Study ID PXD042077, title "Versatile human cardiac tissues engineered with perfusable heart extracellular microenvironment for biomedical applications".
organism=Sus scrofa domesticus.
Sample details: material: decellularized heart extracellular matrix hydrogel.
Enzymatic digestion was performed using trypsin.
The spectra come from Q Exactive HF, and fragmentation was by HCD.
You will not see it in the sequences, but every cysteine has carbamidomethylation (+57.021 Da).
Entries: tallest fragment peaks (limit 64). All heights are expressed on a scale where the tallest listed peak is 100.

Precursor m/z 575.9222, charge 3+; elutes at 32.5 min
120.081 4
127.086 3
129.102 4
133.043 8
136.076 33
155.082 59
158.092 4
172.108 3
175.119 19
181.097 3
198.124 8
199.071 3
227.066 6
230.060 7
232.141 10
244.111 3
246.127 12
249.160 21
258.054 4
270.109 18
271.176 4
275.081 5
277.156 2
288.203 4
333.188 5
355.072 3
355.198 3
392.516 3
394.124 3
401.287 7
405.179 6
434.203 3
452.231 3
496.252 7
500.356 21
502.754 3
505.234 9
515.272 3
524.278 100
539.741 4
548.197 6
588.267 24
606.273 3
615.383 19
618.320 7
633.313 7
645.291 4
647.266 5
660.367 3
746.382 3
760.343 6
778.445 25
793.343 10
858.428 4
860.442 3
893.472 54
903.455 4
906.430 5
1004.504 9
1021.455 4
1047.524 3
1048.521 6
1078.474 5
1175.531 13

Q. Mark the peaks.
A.
ion	m/z
imm C(cam)	133.04
imm Y	136.08
y1-NH3+	158.09
y1+	175.12
a2+	249.16
int PGD	270.11
b2+	277.16
y3+	333.19
y4+	496.25
y9++	539.74
y10++	588.27
y5+	633.31
y11++	645.29
y6+	793.34
y7+	906.43
y8+	1021.46
y9+	1078.47
y10+	1175.53

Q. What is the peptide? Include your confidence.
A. LYCNPGDICHYASR [secure, 99%]